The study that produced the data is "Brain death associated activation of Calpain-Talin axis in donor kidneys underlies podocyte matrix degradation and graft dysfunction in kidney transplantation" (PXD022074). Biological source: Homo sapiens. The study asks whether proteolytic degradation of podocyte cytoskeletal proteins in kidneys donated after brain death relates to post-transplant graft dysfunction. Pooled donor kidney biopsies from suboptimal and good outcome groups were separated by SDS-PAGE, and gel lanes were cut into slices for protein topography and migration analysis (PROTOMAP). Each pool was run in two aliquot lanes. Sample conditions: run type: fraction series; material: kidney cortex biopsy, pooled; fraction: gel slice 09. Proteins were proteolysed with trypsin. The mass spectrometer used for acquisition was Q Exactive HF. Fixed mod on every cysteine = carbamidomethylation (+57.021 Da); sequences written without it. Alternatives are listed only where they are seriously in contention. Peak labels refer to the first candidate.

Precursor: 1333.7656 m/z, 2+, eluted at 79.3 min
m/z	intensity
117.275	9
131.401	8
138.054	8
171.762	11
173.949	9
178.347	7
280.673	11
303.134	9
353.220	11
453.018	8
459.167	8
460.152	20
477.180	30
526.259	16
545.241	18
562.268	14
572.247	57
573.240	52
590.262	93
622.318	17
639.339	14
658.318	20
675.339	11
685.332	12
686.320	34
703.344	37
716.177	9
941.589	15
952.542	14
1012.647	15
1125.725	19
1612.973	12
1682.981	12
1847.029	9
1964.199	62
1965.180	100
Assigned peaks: int PAIA 353.220, b5-H2O+ 459.167, b5-NH3+ 460.152, b5+ 477.180, b6-CH4SO+ 526.259, a6+ 562.268, b6-H2O+ 572.247, b6-NH3+ 573.240, b6+ 590.262, b7-H2O+ 685.332, b7-NH3+ 686.320, b7+ 703.344, y9+ 941.589, y10+ 1012.647, y11+ 1125.725, y17+ 1682.981, y20+ 1964.199
Match: SM[Oxidation]AGNIIPAIATTNAVIAGLIVLEGLK [fairly high, 90%]
Modified residues: oxidation on M2 | Chemical formula: C119H208N30O36S | Monoisotopic mass: 2665.5088 Da | Precursor mass error: +2.9 ppm | Source protein: SUMO-activating enzyme subunit 2 (UBA2, Q9UBT2) | Position in protein: 378-404 | Taxon: Homo sapiens | Precursor neutral mass: 2665.517 Da